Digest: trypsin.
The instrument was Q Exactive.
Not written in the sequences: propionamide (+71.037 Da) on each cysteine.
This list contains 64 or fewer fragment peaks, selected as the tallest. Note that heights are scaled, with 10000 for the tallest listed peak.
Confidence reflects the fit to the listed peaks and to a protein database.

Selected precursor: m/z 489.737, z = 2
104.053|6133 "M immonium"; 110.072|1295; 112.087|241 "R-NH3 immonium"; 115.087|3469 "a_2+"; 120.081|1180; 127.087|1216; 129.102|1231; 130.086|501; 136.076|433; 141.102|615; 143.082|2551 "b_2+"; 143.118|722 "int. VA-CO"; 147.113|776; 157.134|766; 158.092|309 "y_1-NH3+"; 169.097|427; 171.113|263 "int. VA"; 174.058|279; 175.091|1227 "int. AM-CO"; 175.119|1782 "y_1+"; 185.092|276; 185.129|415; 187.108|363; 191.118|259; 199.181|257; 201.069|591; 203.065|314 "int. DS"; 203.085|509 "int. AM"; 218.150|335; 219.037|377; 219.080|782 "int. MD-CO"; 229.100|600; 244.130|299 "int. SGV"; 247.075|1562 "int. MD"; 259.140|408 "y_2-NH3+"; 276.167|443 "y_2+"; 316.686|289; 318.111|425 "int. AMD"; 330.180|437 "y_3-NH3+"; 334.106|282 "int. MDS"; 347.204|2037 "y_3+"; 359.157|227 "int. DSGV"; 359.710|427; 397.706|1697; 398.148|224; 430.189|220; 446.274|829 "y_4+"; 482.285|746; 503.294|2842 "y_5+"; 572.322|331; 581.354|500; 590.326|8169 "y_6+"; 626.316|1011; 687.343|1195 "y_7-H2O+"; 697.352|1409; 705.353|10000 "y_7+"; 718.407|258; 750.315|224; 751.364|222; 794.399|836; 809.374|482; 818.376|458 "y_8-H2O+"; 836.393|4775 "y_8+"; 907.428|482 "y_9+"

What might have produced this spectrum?
AAMDSGVATR
Reliability: 0.99
Not ruled out: none

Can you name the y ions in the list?
y1, y2, y3, y4, y5, y6, y7, y8 and y9.

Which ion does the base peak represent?
The m/z 705.353 peak is y_7+, meaning the last 7 residues (DSGVATR), charge 1+.

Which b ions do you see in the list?
b2.